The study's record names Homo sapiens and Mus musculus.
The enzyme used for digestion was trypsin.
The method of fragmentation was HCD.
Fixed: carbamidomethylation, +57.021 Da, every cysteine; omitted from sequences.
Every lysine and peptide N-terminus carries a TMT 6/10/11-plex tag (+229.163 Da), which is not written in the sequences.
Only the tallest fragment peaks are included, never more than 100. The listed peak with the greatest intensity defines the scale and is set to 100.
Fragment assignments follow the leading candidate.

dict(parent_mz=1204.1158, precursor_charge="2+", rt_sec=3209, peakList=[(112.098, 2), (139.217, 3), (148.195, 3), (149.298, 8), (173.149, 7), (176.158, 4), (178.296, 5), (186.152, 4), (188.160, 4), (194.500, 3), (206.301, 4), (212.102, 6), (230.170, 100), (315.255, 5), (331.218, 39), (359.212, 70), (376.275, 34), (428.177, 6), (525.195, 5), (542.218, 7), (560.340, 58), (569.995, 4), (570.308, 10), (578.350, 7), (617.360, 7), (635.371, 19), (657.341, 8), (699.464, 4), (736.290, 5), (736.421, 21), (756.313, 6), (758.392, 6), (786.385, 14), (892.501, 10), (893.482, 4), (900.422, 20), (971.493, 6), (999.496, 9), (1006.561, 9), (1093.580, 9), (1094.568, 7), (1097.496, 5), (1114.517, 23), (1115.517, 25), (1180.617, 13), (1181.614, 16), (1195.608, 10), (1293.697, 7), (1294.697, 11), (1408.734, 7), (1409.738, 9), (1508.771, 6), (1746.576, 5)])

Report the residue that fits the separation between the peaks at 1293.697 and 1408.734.
Measured gap 115.037 versus residue mass 115.027: a match to aspartate (D).

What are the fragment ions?
230.170: intact tag
359.212: b1
560.340: y2-H2O
331.218: a1
376.275: y1
1115.517: b8 M+1
1114.517: b8
736.421: y4
900.422: b6
635.371: y3
1181.614: y10 M+1
786.385: b5
1180.617: y10
1294.697: y11 M+1
570.308: b3
892.501: y6
1195.608: parent-NH3^2
1093.580: y9
999.496: b7
1409.738: y12 M+1
1006.561: y8
657.341: b4
542.218: int. PNSEN
617.360: y3-H2O
1293.697: y11
1408.734: y12
578.350: y2
428.177: int. PNSE
758.392: a5
212.102: int. PN
971.493: a7
1097.496: b8-NH3

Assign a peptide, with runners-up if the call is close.
EPNSENVDISSGGGVTGW[+15.9949]K
Confidence: 0.90

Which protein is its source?
Ras-related protein Rab-10 (RAB10, P61026, Homo sapiens), residues 178 to 196 (other genes whose proteins hold it: 1).

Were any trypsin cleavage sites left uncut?
No missed cleavages.